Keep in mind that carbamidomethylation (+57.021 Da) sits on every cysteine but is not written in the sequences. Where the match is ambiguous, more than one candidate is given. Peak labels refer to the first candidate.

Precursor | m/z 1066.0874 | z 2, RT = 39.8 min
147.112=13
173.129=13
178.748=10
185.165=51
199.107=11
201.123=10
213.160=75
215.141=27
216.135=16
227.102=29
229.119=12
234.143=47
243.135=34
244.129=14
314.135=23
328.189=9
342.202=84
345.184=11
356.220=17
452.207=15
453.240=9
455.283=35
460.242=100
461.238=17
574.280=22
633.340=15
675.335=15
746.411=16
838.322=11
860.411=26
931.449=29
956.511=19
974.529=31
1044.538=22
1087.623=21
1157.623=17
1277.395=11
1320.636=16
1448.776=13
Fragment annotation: y(1) 147.112, a(2) 185.165, int(PE-CO) 199.107, int(LD-CO) 201.123, b(2) 213.160, int(LE-CO) 215.141, int(PE) 227.102, int(LD) 229.119, int(LE) 243.135, y(2)-NH3 244.129, b(3) 342.202, int(LEL) 356.220, b(4) 455.283, y(8) 860.411, y(9) 931.449, y(10) 1044.538, b(9) 1087.623, y(11) 1157.623, y(13) 1448.776
Interpretation: VLELLDKYLIASATNPENK
Match confidence: 0.99
Other possibilities: none
Mods: none
Theoretical neutral mass: 2130.1572 Da
From protein: 14-3-3 protein (Gm7977, A8C8N6)
Taxon: Mus musculus
Neutral mass: 2130.160 Da
Order not shown by the fragments: V1-L2, L5-D6, K7-Y8, S12-N18

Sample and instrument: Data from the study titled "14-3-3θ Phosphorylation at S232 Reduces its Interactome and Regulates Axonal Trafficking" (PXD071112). Sample origin: Mus musculus. Recorded for this sample: material: cerebral cortex; genotype: Cre control; sex: male; time: 3 months of age; extract: anti-14-3-3θ immunoprecipitation. The digest was prepared with trypsin. Instrument: LTQ Orbitrap Velos (fragmentation by HCD).